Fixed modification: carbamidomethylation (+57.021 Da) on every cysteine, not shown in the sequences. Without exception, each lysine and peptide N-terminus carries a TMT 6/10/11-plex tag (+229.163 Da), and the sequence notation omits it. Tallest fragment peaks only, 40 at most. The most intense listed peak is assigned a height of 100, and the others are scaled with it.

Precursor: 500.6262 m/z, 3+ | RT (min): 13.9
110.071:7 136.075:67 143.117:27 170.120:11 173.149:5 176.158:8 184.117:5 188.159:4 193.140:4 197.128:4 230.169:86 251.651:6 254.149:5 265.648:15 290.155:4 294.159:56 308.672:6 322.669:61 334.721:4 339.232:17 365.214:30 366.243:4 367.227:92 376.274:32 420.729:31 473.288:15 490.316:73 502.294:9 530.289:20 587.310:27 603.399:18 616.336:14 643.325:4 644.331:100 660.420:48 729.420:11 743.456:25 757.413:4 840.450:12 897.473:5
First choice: HYGGLT(-18.01)GLNK [strong]
Mods: dehydration on T6; Formula: C63[13C]8H112N16[15N]2O17; Monoisotopic mass: 1498.8662 Da; Share of listed intensity explained: 88%; Backbone bonds with an ion: 9 of 9; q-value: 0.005
Peak assignments: 110.07 = Imm-H | 136.08 = Imm-Y | 184.12 = b1 2+ | 197.13 = internal LT(-18.01) | 230.17 = tag ion | 254.15 = internal GLT(-18.01) | 265.65 = b2 2+ | 294.16 = b3 2+ | 322.67 = b4 2+ | 339.23 = a1 | 367.23 = b1 | 376.27 = y1 | 420.73 = b6 2+ | 473.29 = y2-NH3 | 490.32 = y2 | 502.29 = a2 | 530.29 = b2 | 587.31 = b3 | 603.40 = y3 | 616.34 = a4 | 644.33 = b4 | 660.42 = y4 | 729.42 = a5 | 743.46 = y5 | 757.41 = b5 | 840.45 = b6 | 897.47 = b7

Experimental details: Proteins were cut into peptides with trypsin. Fragmentation was done with HCD.